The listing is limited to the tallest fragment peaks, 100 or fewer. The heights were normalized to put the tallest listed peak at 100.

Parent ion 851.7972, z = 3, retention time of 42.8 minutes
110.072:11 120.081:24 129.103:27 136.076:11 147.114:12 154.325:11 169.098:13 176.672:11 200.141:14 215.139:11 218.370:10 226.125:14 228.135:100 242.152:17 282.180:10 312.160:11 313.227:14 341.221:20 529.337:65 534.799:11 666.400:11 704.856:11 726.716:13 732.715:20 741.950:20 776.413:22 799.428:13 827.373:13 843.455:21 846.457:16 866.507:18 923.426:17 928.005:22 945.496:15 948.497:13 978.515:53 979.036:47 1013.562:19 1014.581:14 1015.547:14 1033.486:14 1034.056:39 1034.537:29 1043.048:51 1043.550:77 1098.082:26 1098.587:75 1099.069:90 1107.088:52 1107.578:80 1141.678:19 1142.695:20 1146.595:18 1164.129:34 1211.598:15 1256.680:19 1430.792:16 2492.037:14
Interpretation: GGLLQETEQDLLDKFSLHPLATK
Confidence: confident
Next best: -
Modified residues: none | Molecular formula: C114H185N29O37 | Theoretical neutral mass: 2552.3486 Da | Error: +8.3 ppm | Intensity explained: 51% | Cleavages seen: 13 of 22 | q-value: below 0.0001 | Source protein: 2Fe-2S ferredoxin-type iron-sulfur binding domain protein (DEACI_1302, A0A8S0WPD4) | Taxon: Acididesulfobacillus acetoxydans | Neutral mass: 2552.370 Da | Order not fixed by the main ion series: G1-L3, E8-D10, S16-L17, P19-T22
Ion assignments:
* 228.135 = b3
* 1043.550 = y18 2+ isotope
* 529.337 = y5
* 978.515 = y17 2+
* 1107.088 = y19 2+
* 1043.048 = y18 2+
* 1034.056 = y18-H2O 2+
* 1034.537 = y18-NH3 2+
* 129.103 = y1-H2O
* 1098.082 = y19-H2O 2+
* 120.081 = Imm-F
* 928.005 = y16 2+
* 741.950 = y13 2+
* 341.221 = b4
* 1256.680 = y11
* 1141.678 = y10
* 1013.562 = y9
* 866.507 = y8
* 242.152 = LQ internal
* 313.227 = a4
* 200.141 = a3
* 147.114 = y1
* 666.400 = y6
* 110.072 = Imm-H
* 282.180 = PLA internal

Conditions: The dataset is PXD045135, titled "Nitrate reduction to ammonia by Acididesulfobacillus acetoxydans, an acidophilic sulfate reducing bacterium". Source organism: Acididesulfobacillus acetoxydans. Conditions of this sample: strain: DSM 29876; material: cells; medium: anoxic basal medium with glycerol and yeast extract; time: mid-exponential phase; treatment: nitrate as electron acceptor (20 mM nitrate). Digest: trypsin. Mass spectrometer Orbitrap Exploris 480, fragmentation HCD.